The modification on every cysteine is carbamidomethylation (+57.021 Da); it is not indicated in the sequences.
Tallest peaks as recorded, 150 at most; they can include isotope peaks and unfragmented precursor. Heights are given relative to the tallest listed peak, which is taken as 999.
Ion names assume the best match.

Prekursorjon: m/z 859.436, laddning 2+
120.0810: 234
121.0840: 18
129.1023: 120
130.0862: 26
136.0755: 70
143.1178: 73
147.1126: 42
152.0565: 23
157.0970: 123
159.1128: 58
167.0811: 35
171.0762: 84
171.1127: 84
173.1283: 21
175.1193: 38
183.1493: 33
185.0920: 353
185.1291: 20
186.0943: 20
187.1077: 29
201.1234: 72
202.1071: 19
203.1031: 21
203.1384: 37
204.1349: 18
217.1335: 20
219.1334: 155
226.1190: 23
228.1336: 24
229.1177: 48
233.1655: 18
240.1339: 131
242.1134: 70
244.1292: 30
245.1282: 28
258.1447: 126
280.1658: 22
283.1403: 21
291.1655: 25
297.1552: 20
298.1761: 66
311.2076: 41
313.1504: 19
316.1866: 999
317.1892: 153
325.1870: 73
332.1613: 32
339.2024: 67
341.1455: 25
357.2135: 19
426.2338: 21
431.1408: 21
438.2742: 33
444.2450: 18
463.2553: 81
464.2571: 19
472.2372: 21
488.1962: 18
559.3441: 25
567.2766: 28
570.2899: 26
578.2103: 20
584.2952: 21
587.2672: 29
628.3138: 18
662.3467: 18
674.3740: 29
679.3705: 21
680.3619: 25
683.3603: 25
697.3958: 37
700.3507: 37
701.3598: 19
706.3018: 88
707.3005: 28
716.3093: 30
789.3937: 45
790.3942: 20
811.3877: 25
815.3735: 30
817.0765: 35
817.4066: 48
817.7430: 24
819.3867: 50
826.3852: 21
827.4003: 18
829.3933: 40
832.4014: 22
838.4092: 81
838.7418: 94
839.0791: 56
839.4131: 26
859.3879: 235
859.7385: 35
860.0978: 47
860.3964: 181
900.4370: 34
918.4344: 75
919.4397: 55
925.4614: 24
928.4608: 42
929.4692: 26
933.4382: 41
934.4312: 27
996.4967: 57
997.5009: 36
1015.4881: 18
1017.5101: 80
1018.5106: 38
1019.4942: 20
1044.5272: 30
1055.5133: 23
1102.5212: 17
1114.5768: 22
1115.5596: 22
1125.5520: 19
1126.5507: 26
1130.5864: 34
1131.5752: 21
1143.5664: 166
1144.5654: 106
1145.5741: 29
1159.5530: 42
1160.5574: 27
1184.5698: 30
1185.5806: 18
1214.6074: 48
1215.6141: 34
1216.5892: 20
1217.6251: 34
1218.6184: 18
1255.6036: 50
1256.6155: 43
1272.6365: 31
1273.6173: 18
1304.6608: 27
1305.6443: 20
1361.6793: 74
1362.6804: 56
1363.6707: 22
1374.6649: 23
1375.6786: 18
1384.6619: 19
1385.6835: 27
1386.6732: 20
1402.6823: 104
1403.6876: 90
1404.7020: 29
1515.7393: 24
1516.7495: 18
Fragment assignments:
316.1866 y3
120.0810 Imm-F
219.1334 y2
317.1892 y3 isotope
1402.6823 b13
1403.6876 b13 isotope
171.0762 b2-H2O
463.2553 y4
1361.6793 y12
325.1870 int PLN
201.1234 y2-H2O
242.1134 b3-H2O
298.1761 y3-H2O
1362.6804 y12 isotope
1255.6036 b12
1256.6155 b12 isotope
697.3958 b7
332.1613 int FPS
1184.5698 b11
1404.7020 b13 2nd isotope
567.2766 b6-NH3
1385.6835 b13-NH3
680.3619 b7-NH3
1055.5133 b10
679.3705 b7-H2O
472.2372 int LKDD
584.2952 b6
431.1408 int DDEA
464.2571 y4 isotope
357.2135 int LKD
1384.6619 b13-H2O
1185.5806 b11 isotope
488.1962 int KDDE
121.0840 Imm-F isotope
628.3138 b12^2+
Top hit: TSAPLNLKDDEAFPSL (confidence 90%)
Calculated mass: 1716.8570 Da
Intensity explained: 36%
Bond coverage: 8 of 15
Residues whose order the peaks leave open: T1-P4, L5-N6, K8-D10, S15-L16

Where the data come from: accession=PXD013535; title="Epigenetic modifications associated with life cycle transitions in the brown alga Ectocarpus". Organism(s): Ectocarpus siliculosus. Cleavage enzyme: trypsin. Instrument: Q Exactive HF-X; fragmentation: HCD.